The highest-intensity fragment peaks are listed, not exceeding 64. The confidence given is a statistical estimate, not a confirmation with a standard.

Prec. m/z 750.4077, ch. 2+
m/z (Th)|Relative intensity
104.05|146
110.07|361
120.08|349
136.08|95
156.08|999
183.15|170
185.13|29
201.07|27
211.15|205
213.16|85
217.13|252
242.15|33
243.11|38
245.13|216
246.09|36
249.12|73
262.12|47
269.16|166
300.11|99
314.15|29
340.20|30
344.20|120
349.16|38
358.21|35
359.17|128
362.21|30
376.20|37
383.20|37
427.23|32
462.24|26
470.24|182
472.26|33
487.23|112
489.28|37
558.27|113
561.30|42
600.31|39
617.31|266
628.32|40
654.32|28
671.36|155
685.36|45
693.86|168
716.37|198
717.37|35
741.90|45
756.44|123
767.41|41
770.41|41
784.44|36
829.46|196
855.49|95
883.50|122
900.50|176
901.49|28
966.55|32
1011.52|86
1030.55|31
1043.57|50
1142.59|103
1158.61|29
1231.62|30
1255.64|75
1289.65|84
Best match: IPFNQALVFSNLH
Certainty: very high
Error: +5.1 ppm | Source protein: Probable ATP-dependent RNA helicase DDX20 (DDX20, Q9UHI6) | Observed mass: 1498.801 Da | Order not shown by the fragments: none
Peak labels:
156.08 → y1
269.16 → y2
383.20 → y3
470.24 → y4
617.31 → y5
716.37 → y6
829.46 → y7
900.50 → y8
1142.59 → y10
1289.65 → y11
693.86 → y12^2
211.15 → b2
358.21 → b3
472.26 → b4
600.31 → b5
671.36 → b6
784.44 → b7
883.50 → b8
1011.52 → y9-17
685.36 → y12-17^2
340.20 → b3-18
654.32 → b6-17
767.41 → b7-17
183.15 → a2
741.90 → p-17^2
185.13 → AL internal
213.16 → LV internal
217.13 → PF-28 internal
243.11 → NQ internal
245.13 → PF internal
262.12 → FN internal
314.15 → NQA internal
359.17 → PFN internal
427.23 → NQAL internal
487.23 → PFNQ internal
558.27 → PFNQA internal
110.07 → imm. H
120.08 → imm. F

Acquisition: Source species: Homo sapiens. Recorded for this sample: material: cultured cells; fraction: HILIC fraction 06. Fragmentation mode: HCD.